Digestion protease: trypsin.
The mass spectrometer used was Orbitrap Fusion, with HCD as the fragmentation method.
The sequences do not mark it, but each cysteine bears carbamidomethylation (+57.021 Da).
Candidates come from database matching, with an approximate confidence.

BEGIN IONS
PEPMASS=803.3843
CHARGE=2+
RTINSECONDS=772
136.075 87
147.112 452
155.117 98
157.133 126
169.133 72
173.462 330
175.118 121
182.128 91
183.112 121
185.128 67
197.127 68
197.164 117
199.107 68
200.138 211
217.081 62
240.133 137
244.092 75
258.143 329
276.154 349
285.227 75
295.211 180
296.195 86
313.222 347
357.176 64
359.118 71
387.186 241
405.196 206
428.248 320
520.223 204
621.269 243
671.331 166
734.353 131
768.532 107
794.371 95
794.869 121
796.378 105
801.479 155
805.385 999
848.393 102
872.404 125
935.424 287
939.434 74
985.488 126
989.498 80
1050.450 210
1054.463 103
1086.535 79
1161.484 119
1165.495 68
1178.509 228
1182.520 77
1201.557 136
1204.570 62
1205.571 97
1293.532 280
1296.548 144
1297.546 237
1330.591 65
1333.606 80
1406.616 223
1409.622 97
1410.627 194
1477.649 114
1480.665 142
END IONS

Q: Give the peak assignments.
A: 147.112 -> y1 | 157.133 -> internal AI-CO | 182.128 -> b2-H2O | 183.112 -> b2-NH3 | 185.128 -> internal AI | 200.138 -> b2 | 217.081 -> internal TD | 244.092 -> internal DQ | 258.143 -> y2-H2O | 276.154 -> y2 | 285.227 -> a3 | 295.211 -> b3-H2O | 296.195 -> b3-NH3 | 313.222 -> b3 | 357.176 -> internal IDQ | 359.118 -> internal DQD | 387.186 -> y3-H2O | 405.196 -> y3 | 428.248 -> b4 | 520.223 -> y4 | 621.269 -> y5 | 671.331 -> b6 | 734.353 -> y6 | 794.371 -> precursor-H2O 2+ | 794.869 -> precursor-NH3 2+ | 848.393 -> y7 | 872.404 -> b8 | 935.424 -> y8 | 985.488 -> b9 | 1050.450 -> y9 | 1086.535 -> b10 | 1161.484 -> y10-NH3 | 1178.509 -> y10 | 1201.557 -> b11 | 1293.532 -> y11 | 1406.616 -> y12 | 1477.649 -> y13

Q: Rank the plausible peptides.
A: {"KAIDQDSNLTDEEK": 0.99}

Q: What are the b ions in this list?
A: b2, b3, b4, b6, b8, b9, b10 and b11.

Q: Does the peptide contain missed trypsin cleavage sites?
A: Cleavage was missed after K1, for a total of 1.

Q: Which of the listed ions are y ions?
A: y1, y2, y3, y4, y5, y6, y7, y8, y9, y10, y11, y12 and y13.

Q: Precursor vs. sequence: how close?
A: The theoretical value, m/z 803.3838, yields a relative error of +0.7 ppm.